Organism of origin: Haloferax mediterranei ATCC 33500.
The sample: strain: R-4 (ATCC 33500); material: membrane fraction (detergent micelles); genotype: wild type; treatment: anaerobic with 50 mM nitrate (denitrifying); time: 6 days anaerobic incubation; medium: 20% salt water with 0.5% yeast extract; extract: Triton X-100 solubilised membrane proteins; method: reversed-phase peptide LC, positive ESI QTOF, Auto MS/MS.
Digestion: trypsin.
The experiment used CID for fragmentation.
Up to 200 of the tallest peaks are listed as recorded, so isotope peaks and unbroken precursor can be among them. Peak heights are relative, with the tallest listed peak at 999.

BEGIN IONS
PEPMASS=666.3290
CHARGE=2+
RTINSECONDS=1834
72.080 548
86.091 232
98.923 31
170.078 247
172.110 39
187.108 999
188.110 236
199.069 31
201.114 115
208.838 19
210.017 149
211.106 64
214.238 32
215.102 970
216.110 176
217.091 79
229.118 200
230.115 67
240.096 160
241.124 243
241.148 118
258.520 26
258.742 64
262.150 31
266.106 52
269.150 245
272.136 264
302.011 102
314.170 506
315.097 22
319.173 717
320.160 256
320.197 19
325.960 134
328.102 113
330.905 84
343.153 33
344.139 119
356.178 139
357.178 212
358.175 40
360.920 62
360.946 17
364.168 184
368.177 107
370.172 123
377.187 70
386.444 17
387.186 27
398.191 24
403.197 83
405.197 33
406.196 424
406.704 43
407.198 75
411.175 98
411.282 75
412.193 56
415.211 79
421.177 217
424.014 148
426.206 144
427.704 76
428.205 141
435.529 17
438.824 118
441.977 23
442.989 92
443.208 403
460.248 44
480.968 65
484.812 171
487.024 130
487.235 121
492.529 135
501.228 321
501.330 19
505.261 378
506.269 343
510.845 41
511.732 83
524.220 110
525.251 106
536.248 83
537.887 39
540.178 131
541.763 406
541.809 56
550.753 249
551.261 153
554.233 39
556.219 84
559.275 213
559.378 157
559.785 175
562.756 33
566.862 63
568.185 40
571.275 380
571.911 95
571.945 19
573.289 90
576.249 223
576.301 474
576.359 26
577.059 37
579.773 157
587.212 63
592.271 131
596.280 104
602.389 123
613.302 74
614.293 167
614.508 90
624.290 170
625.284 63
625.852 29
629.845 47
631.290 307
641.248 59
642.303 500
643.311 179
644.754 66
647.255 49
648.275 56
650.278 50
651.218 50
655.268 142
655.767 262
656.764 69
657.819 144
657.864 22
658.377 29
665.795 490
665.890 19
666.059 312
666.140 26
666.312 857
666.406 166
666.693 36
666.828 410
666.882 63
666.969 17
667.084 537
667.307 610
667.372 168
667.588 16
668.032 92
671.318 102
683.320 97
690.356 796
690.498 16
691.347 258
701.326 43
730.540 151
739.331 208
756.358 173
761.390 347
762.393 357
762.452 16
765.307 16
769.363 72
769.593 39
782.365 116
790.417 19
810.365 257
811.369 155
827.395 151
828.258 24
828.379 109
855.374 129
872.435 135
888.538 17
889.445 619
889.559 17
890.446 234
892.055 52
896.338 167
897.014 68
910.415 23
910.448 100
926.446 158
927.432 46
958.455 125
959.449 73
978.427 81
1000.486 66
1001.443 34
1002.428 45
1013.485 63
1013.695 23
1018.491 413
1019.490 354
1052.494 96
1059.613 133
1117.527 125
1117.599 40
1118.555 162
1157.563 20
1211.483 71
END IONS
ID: DVVEQANAVSGSR, near certain
PTMs: none; Theoretical neutral mass: 1330.6477 Da; Precursor error: -3.2 ppm; Protein's organism: Haloferax mediterranei; Neutral mass: 1330.643 Da
Identified fragments: a2+ = 187.108, b2+ = 215.102, y7+ = 690.356, y3+ = 319.173, y9+ = 889.445, immonium V = 72.080, b3+ = 314.170, b6+ = 642.303, y6+ = 576.301, y10+ = 1018.491, b4+ = 443.208, b5+ = 571.275, y10+ iso1 = 1019.490, y8+ = 761.390, y10-NH3++ = 501.228, b8-NH3+ = 810.365, a2+ iso1 = 188.110, y9+ iso1 = 890.446, y11++ = 559.275, int. VEQ = 357.178, b7-NH3+ = 739.331, int. VE = 229.118, b6+ iso1 = 643.311, b7+ = 756.358, b6-H2O+ = 624.290, b9+ = 926.446, b8-NH3+ iso1 = 811.369, b8+ = 827.395, prec-NH3++ = 657.819, y9-NH3+ = 872.435, b11-H2O+ = 1052.494, y10-H2O+ = 1000.486, int. VE-H2O = 211.106, b10+ = 1013.485, b6-NH3+ = 625.284, y2+ = 262.150, b12+ = 1157.563